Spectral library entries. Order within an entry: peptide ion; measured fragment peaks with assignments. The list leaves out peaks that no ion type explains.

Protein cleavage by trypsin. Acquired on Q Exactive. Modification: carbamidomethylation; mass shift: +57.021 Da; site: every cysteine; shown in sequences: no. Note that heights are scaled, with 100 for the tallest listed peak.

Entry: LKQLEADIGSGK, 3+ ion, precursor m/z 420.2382
88.040 5 imm. D
101.072 12 imm. Q
102.056 26 imm. E
129.103 72 y1-H2O
130.087 12 y1-NH3
147.114 17 y1
186.125 13 y2-H2O
204.135 28 y2
242.188 10 b2
291.168 22 y3
330.178 11 y4-H2O
348.189 100 y4
370.247 17 b3
371.193 7 int. QLE
461.275 42 y5
483.328 10 b4
499.291 10 int. KQLE
576.300 28 y6
612.374 10 b5
647.340 28 y7
798.438 20 b7
889.468 6 y9
Match confidence: 0.99

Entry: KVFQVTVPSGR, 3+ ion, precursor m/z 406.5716
120.081 8 imm. F
158.093 3 y1-NH3
173.130 3 int. VT-CO
175.120 10 y1
183.114 2 int. VT-H2O
185.093 3 int. PS
201.125 3 int. VT
208.617 36 y4++
232.141 4 y2
252.153 4 b4++
276.136 6 int. FQ
302.147 3 y3-NH3
319.174 16 y3
343.207 13 b6-H2O++
352.212 6 b6++
398.216 5 y4-H2O
399.200 7 y4-NH3
416.227 100 y4
486.274 7 b4-NH3
503.300 13 b4
515.296 10 y5
574.374 3 a5
602.368 9 b5
616.346 8 y6
685.404 14 b6-H2O
703.416 8 b6
Match confidence: 0.99

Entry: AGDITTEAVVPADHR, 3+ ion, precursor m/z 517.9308
110.072 5 imm. H
129.067 16 b2
175.121 12 y1
244.094 30 b3
284.125 5 int. PAD
298.152 31 y5++
302.136 9 int. TEA
312.180 56 y2
401.204 5 int. TEAV
403.184 9 int. TTEA
498.243 6 y4
595.298 100 y5
694.367 25 y6
741.340 5 b8-H2O
759.356 7 b8
793.435 13 y7
864.473 12 y8
993.512 6 y9
Match confidence: 0.99